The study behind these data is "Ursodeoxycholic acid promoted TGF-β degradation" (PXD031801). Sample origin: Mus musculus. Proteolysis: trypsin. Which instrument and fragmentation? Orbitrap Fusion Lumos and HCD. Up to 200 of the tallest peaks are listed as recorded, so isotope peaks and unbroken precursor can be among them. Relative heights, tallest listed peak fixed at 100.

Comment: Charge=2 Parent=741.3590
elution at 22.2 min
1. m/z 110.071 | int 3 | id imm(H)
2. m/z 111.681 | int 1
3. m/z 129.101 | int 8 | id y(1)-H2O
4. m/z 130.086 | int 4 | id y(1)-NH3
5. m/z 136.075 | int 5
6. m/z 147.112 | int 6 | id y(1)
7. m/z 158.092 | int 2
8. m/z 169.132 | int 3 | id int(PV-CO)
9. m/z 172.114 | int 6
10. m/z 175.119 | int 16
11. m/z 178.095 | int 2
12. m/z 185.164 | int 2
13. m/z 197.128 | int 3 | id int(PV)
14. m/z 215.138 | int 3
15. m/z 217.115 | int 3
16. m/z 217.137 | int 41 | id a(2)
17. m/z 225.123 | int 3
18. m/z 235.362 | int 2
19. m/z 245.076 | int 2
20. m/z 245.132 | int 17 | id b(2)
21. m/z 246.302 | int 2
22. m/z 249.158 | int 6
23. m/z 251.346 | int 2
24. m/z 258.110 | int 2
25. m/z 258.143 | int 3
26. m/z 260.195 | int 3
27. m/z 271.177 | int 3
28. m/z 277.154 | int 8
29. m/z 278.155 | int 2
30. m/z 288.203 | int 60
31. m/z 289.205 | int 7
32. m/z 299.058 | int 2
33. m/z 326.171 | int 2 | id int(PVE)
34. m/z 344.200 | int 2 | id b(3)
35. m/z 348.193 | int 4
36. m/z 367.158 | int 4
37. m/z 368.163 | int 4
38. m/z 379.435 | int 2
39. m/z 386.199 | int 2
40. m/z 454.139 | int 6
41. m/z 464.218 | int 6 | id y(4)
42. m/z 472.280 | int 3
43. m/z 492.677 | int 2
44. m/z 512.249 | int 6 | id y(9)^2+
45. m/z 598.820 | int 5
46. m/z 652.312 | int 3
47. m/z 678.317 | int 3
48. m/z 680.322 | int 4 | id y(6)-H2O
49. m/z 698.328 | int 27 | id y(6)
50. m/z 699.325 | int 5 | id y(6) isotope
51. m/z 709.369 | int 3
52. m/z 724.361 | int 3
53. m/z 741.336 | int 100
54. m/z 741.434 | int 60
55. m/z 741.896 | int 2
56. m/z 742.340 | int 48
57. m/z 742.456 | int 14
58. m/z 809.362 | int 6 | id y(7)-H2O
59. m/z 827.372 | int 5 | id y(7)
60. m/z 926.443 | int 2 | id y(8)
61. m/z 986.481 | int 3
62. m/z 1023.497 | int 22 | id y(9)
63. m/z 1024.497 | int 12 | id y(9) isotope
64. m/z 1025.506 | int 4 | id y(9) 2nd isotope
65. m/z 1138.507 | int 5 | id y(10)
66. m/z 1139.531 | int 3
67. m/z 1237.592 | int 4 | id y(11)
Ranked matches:
1) MIVDPVEPHGEMK, probability 99%
Modified residues: none
Molecular formula: C64H104N16O20S2
Calculated mass: 1480.7054 Da
Matched intensity: 32%
Bonds covered: 8 of 12
From protein: Transcription intermediary factor 1-beta (Trim28, Q62318)
Residues: 379-391
Organism: Mus musculus
Neutral mass: 1480.703 Da
Order taken from the database: M1-I2, P8-H9, G10-M12